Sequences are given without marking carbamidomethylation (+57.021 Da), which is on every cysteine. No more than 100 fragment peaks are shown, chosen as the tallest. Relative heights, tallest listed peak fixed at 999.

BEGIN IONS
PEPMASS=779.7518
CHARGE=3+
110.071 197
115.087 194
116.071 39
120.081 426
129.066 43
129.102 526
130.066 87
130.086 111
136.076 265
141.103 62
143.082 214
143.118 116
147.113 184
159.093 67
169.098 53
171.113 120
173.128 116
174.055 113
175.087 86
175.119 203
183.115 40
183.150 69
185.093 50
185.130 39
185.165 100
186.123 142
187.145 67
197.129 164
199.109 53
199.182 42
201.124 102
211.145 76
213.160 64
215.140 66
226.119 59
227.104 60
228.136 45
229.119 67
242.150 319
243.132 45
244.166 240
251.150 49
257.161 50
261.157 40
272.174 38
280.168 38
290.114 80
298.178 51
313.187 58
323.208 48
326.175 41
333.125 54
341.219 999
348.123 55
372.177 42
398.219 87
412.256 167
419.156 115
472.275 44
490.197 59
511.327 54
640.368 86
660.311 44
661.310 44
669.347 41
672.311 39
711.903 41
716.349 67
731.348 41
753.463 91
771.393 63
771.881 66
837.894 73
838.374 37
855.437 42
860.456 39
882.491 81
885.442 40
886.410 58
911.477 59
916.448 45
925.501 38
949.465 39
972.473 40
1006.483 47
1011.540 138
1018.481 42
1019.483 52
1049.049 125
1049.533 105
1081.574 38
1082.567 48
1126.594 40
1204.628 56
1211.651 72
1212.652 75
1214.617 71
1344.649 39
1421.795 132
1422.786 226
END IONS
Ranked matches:
#1 AAVAW(+31.99)EAGKPLSIEEIEVAPPK 0.85
Modifications: dioxidation on W5 | Calculated mass: 2336.2264 Da | Precursor mass error: +3.1 ppm | Share of listed intensity explained: 44% | Bond coverage: 13 of 21 | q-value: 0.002
Peak annotations:
- y3+, 341.219
- y1-H2O+, 129.102
- b3+, 242.150
- y2+, 244.166
- b2+, 143.082
- a2+, 115.087
- y1+, 147.113
- y4+, 412.256
- y9+, 1011.540
- y13+, 1421.795
- y3++, 171.113
- internal-AW(+31.99)E, 419.156
- y1-NH3+, 130.086
- y6+, 640.368
- y8+, 882.491
- y11+ iso1, 1212.652
- y11+, 1211.651
- imm(W), 159.093
- internal-AW(+31.99)EA, 490.197
- b4+, 313.187
- y5+, 511.327
- internal-PLS, 298.178
- internal-AGK, 257.161
- y3-H2O+, 323.208
- b9+, 916.448
- internal-IEE, 372.177
- internal-PLSIEE, 669.347
- b11+, 1126.594
- internal-PLS-H2O, 280.168

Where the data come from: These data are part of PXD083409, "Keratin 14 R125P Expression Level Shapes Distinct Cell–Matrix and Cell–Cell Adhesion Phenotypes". Source organism: Homo sapiens. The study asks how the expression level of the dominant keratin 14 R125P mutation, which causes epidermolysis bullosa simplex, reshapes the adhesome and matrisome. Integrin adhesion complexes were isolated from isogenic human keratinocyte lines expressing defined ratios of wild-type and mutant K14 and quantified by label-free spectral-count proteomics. Experimental condition: material: integrin adhesion complexes from keratinocytes; time: 72 h culture; extract: DTBP-crosslinked integrin adhesion complex isolation, in-gel trypsin digestion. Protein cleavage by trypsin. Instrument for these spectra: Q Exactive HF.